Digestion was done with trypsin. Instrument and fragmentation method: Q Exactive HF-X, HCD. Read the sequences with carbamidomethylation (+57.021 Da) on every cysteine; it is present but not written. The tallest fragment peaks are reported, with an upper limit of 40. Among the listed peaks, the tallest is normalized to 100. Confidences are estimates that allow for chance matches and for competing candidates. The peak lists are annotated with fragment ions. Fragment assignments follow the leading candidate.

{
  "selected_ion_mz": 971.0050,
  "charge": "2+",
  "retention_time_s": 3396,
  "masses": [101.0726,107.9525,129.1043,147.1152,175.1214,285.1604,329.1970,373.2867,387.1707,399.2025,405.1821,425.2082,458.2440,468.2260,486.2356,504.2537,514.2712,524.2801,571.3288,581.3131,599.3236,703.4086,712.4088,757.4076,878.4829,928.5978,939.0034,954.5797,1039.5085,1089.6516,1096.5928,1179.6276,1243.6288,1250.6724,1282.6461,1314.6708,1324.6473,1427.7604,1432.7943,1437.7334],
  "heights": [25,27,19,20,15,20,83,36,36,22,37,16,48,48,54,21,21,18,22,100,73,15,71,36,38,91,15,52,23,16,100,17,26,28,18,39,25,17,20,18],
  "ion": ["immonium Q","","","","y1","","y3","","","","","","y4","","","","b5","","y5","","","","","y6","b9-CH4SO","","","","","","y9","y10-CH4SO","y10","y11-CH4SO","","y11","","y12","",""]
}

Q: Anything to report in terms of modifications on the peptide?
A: Yes, the peptide carries oxidation on M8.

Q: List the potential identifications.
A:
1. ISANQLAM[+15.9949]PEIWIEPGR, 0.90